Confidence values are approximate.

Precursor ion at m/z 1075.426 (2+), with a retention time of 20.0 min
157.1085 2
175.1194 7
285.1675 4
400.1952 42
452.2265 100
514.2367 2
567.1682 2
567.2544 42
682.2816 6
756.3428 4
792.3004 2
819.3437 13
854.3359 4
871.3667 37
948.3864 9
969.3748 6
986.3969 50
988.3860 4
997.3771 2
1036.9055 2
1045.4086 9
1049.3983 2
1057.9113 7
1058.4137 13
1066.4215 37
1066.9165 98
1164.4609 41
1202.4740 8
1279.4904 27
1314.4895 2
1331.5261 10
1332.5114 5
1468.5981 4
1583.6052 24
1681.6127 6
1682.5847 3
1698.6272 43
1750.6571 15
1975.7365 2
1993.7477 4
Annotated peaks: 175.1194 (y1), 452.2265 (y4), 567.2544 (y5), 682.2816 (y6), 819.3437 (y7), 948.3864 (y8), 1164.4609 (y10), 1279.4904 (y11), 1750.6571 (y15), 1993.7477 (y17), 997.3771 (y17²⁺), 285.1675 (b2), 400.1952 (b3), 514.2367 (b4), 756.3428 (b6), 871.3667 (b7), 986.3969 (b8), 1202.4740 (b10), 1331.5261 (b11), 1583.6052 (b13), 792.3004 (b13²⁺), 1698.6272 (b14), 1975.7365 (b17), 157.1085 (y1-H2O), 854.3359 (b7-NH3), 969.3748 (b8-NH3), 1314.4895 (b11-NH3), 1681.6127 (b14-NH3), 1066.4215 (parent-H2O²⁺), 1066.9165 (parent-NH3²⁺)
Candidate sequences:
  RQDNQNDDSEEHDDGGYR	almost certain, 99%
Formula: C82H120N30O39
Explained intensity: 93%
Bond coverage: 13 of 17
Protein match: tRNA:m(4)X modification enzyme TRM13 homolog (TRMT13, Q9NUP7)
Location: 389-406
Order taken from the database: Q5-N6, S9-E10, G15-Y17

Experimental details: Biological source: Homo sapiens. Digestion of the proteins employed trypsin. Peptide fragmentation: HCD.